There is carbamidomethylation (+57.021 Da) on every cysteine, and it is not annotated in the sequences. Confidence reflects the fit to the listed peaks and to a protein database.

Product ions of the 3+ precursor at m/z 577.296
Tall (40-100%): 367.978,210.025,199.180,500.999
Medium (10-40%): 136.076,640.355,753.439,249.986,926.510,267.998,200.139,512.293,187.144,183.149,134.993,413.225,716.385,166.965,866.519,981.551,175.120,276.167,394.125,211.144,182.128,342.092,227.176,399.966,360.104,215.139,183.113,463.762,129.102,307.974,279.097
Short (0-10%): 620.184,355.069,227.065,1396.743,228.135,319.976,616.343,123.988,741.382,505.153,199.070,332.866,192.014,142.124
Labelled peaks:
m/z 199.180: a2+
m/z 136.076: imm(Y)
m/z 640.355: y5+
m/z 753.439: y6+
m/z 512.293: y4+
m/z 413.225: y3+
m/z 866.519: y7+
m/z 981.551: y8+
m/z 175.120: y1+
m/z 276.167: y2+
m/z 394.125: int DDY
m/z 342.092: int EDD-H2O
m/z 227.176: b2+
m/z 360.104: int EDD
Suggested sequence: LIEDDYDIIQVHTR (confidence 99%)
Modified residues: none
Intensity explained: 34%
Cleavages seen: 9 of 13
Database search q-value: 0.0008
Measured neutral mass: 1728.866 Da
Residues whose order the peaks leave open: E3-Y6

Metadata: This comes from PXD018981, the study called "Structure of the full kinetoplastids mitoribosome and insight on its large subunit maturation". Species in the dataset: Leishmania tarentolae and Trypanosoma cruzi cruzi. Proteins were proteolysed with trypsin. Acquisition instrument: Q Exactive.